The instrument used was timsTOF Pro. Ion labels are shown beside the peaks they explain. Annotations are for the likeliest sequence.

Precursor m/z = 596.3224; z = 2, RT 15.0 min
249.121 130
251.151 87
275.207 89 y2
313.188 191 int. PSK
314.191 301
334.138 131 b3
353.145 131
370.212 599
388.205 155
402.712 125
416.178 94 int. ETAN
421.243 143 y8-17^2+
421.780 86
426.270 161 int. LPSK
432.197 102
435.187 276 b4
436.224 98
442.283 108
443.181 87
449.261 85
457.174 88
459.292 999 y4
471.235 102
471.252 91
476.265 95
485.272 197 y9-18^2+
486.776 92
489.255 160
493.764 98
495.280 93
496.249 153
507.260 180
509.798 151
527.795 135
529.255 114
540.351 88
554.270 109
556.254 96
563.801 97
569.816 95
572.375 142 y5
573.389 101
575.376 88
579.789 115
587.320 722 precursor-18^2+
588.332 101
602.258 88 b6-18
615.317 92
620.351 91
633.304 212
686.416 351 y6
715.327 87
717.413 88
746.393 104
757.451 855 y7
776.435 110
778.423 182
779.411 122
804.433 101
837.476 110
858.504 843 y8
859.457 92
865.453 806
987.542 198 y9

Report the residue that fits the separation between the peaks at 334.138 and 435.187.
The spacing of 101.049 matches threonine (T), whose residue mass is 101.048.

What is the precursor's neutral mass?
Multiplying (m/z − 1.00728) by 2 gives a neutral mass of 1190.630 Da.

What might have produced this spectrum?
#1 GFETANLPSKK, probability 99%